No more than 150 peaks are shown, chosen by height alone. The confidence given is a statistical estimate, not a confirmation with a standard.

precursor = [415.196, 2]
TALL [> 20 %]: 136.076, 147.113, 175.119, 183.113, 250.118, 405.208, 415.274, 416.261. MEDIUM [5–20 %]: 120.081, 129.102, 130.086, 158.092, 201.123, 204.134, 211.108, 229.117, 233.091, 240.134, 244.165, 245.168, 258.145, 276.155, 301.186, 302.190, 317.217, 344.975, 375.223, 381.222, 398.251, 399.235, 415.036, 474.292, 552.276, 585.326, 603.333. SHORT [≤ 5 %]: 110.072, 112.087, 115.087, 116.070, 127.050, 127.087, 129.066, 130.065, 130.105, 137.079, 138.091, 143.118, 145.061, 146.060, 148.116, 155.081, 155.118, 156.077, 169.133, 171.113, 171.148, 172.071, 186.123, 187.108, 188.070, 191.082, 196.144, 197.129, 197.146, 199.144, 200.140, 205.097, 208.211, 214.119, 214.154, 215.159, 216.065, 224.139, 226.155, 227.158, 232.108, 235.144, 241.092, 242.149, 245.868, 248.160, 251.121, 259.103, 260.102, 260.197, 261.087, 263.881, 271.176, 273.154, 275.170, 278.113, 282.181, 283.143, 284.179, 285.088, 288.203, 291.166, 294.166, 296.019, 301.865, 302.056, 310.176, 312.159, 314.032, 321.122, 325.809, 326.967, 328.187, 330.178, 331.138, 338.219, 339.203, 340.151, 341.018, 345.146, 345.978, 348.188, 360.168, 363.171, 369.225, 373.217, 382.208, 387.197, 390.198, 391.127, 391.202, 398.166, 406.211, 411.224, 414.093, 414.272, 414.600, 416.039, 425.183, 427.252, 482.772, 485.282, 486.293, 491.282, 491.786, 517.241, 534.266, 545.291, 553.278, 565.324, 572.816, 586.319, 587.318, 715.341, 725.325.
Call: NYFGGSGK (0.99)
Mods: none
Calculated mass: 828.3766 Da
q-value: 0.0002
Precursor neutral mass: 828.377 Da
Peak annotations: 147.113 [y_1]; 204.134 [y_2]; 291.166 [y_3]; 348.188 [y_4]; 405.208 [y_5]; 552.276 [y_6]; 715.341 [y_7]; 278.113 [b_2]; 425.183 [b_3]; 129.102 [y_1-H2O]; 130.086 [y_1-NH3]; 186.123 [y_2-H2O]; 187.108 [y_2-NH3]; 273.154 [y_3-H2O]; 330.178 [y_4-H2O]; 387.197 [y_5-H2O]; 534.266 [y_6-H2O]; 260.102 [b_2-H2O]; 261.087 [b_2-NH3]; 250.118 [a_2]; 259.103 [internal GGSG]; 120.081 [imm. F]; 136.076 [imm. Y]; 130.105 [y_1-H2O M+1]; 137.079 [imm. Y M+1]; 148.116 [y_1 M+1]; 251.121 [a_2 M+1]; 406.211 [y_5 M+1]; 553.278 [y_6 M+1]

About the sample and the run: The protein sample was treated with trypsin for digestion. Acquisition: HCD on Q Exactive.